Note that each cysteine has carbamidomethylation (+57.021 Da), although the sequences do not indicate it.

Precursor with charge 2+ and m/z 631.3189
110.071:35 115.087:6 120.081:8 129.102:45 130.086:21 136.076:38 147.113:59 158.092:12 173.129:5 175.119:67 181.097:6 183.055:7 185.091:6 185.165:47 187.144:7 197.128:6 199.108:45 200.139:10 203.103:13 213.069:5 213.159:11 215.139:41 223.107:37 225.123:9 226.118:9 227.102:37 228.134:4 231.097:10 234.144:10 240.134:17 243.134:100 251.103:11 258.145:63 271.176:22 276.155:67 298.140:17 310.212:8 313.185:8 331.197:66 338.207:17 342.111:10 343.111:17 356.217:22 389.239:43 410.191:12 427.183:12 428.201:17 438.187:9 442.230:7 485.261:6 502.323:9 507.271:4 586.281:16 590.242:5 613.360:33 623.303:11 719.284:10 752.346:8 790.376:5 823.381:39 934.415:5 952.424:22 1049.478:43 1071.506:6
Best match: LVPEAEYEPSK (prob. 99%)
Mods: none; Elemental formula: C57H88N12O20; Calculated monoisotopic mass: 1260.6238 Da; Mass error: -0.4 ppm; Share of listed intensity explained: 36%; Cleavages seen: 8 of 10; From protein: DNA ligase (LOC118277500, A0A9R0DSC9); Protein's organism: Spodoptera frugiperda; Precursor neutral mass: 1260.623 Da; Peptide ends: one end was not made by the enzyme; Residues the ladder does not order: L1-V2, Y7-E8
Assigned peaks: y3 at 331.197 | y1 at 147.113 | a2 at 185.165 | y1-H2O at 129.102 | y9 at 1049.478 | y7 at 823.381 | Y immonium at 136.076 | y8 at 952.424 | y1-NH3 at 130.086 | internal-PEA at 298.140 | internal-PEAE at 427.183 | y5 at 623.303 | b2 at 213.159 | y2 at 234.144 | internal-PEAEYE at 719.284 | b3 at 310.212 | y3-H2O at 313.185 | y6 at 752.346 | y4-H2O at 442.230 | internal-PEAEY at 590.242 | y8-H2O at 934.415

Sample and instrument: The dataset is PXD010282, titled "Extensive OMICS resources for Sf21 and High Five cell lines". The study's record names Spodoptera frugiperda and Trichoplusia ni. The sample: strain: Sf21; material: cells; extract: tryptic peptides, high pH reversed-phase prefractionated; method: MaxQuant Andromeda peak list, HCD FTMS. Proteolysis: trypsin. Multiply charged fragments may be listed at their singly charged m/z, since the data were charge-deconvoluted.